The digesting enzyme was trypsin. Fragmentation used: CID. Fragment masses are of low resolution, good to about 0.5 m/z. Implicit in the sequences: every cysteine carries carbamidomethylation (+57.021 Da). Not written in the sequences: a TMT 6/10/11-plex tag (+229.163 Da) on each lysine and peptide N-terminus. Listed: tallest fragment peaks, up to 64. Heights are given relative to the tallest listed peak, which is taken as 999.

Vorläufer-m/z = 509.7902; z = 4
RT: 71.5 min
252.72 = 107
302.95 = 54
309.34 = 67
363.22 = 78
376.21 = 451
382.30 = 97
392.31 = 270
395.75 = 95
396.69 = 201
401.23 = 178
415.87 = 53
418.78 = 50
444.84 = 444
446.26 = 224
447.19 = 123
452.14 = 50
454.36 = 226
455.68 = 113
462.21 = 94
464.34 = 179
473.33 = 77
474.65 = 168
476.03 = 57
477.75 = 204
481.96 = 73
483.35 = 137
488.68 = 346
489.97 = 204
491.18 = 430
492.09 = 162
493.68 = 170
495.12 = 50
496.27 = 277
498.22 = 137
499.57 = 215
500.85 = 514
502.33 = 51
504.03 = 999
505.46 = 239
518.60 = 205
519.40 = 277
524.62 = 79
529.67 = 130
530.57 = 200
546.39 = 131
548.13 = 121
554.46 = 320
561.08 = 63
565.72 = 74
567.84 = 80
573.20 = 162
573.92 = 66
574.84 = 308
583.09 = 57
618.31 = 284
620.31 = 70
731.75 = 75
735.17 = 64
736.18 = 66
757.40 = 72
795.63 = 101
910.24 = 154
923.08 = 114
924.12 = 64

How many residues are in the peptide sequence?
17 residues long.

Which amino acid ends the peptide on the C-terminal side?
The residue is lysine (K).

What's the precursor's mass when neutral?
The calculation (m/z − 1.00728) × 4 returns 2035.132 Da.

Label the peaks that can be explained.
504.03: y3
376.21: y1
444.84: b7^2
574.84: y10^2
618.31: y11^2
505.46: parent-H2O^4
446.26: y7^2
489.97: y8^2
464.34: b8-H2O^2
401.23: b2
573.20: b10^2
546.39: y9^2
529.67: b9^2
252.72: y3^2
795.63: b15^2
473.33: b8^2

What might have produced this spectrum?
GNVSTISGLSSQTAGAK
Chance of being right: 0.99
Next best: nothing close

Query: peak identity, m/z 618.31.
m/z 618.31 corresponds to y11^2, i.e. the last 11 residues (SGLSSQTAGAK), charge 2+.